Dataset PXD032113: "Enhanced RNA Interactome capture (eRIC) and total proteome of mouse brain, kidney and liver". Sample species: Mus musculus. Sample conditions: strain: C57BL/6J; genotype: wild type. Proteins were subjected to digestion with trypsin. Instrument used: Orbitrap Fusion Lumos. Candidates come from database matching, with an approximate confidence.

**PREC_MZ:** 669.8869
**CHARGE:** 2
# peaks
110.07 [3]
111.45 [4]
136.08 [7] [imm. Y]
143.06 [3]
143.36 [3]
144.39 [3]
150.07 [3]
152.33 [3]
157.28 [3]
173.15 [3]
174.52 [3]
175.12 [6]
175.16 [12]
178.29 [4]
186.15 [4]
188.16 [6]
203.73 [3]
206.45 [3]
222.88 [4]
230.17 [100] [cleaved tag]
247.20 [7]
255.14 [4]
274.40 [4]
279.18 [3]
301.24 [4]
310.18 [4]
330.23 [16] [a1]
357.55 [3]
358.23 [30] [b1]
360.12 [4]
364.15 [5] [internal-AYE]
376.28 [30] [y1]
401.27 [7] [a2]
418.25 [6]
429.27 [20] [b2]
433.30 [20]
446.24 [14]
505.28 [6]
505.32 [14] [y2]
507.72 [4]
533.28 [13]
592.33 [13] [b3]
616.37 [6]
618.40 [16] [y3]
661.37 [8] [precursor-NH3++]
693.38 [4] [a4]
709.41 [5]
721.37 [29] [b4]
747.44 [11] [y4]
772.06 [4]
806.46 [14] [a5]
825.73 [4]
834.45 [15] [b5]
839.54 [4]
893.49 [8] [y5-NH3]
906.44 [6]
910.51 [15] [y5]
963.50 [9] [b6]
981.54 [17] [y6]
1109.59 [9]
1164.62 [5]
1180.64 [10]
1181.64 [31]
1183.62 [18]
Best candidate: (tmt)-QAYEIEK(tmt)
Conf.: 99%
Modifications: a TMT 6/10/11-plex tag on the N-terminus and a TMT 6/10/11-plex tag on K7; Molecular formula: C55[13C]8H101N11[15N]2O18; Theoretical neutral mass: 1337.7597 Da; Error: -0.3 ppm; Backbone bonds with an ion: 6 of 6; Species: Mus musculus; Measured neutral mass: 1337.759 Da